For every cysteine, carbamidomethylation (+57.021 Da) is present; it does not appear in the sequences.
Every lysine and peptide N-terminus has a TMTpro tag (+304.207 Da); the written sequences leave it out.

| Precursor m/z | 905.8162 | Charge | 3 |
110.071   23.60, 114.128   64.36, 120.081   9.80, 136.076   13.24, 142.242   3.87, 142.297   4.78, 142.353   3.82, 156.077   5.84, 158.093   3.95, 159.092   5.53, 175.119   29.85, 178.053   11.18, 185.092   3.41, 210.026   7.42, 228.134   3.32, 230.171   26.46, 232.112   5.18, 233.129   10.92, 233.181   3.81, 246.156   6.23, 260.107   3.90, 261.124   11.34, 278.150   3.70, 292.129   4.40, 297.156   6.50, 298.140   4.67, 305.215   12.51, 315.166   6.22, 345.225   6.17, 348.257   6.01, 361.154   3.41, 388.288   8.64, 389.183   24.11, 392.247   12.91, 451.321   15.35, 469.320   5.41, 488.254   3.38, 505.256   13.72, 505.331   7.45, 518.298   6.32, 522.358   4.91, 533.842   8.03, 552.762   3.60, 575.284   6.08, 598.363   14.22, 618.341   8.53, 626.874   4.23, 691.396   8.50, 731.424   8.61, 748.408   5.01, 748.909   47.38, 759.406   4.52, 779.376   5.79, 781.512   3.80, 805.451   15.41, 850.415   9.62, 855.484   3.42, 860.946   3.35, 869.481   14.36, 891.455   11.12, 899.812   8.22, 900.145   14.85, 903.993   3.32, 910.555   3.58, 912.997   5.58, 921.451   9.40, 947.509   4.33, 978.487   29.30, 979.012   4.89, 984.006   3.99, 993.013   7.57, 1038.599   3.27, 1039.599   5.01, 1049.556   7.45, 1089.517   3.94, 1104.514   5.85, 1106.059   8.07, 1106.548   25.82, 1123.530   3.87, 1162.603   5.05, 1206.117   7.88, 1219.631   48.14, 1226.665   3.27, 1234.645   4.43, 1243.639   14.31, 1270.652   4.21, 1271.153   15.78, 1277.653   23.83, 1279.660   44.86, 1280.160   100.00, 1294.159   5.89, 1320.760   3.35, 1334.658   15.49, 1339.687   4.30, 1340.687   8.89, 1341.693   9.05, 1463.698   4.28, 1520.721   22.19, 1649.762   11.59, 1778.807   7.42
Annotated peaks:
- y1-NH3, 158.093
- y1, 175.119
- int. CV-CO, 232.112
- y2, 246.156
- int. CV, 260.107
- tag ion, 305.215
- y3, 345.225
- int. SCL, 361.154
- b1, 392.247
- b3++, 469.320
- y4, 505.256
- b2, 505.331
- b4++, 533.842
- b5++, 598.363
- y5, 618.341
- b6++, 626.874
- b7++, 691.396
- y6, 731.424
- b8++, 748.909
- b9++, 805.451
- b10++, 869.481
- y7, 891.455
- parent-H2O+++, 899.812
- parent-NH3+++, 900.145
- b11-H2O++, 903.993
- b11++, 912.997
- y8, 978.487
- b12-H2O++, 984.006
- b12++, 993.013
- b13++, 1049.556
- y9-NH3, 1089.517
- y16++, 1106.059
- y9, 1106.548
- y17++, 1162.603
- y10, 1219.631
- y11, 1334.658
- y12, 1463.698
- y13, 1520.721
- y14, 1649.762
- y15, 1778.807
Likeliest peptide: SIKEEGEDLQSCLICVAR [99%]
Mods: only the fixed ones
Explained intensity: 43%
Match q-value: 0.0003
Taxon: Mus musculus
Order not fixed by the main ion series: none

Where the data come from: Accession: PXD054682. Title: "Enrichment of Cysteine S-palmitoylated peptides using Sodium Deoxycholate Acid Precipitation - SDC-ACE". The study's record names Acyrthosiphon pisum and Mus musculus. Sample details: material: tissue membrane protein fraction (pooled TMT mix of six tissues); tmt channels: kidney, heart, brain, liver, brown adipose tissue, white adipose tissue (2 replicates each), tissue mixture; extract: SDC-ACE enriched de-palmitoylated peptides; method: TMTpro labelling, high pH RP fractionation, Orbitrap Exploris 480, HCD; fraction: high pH fraction 05. The proteins had been digested by trypsin. The method of fragmentation was HCD.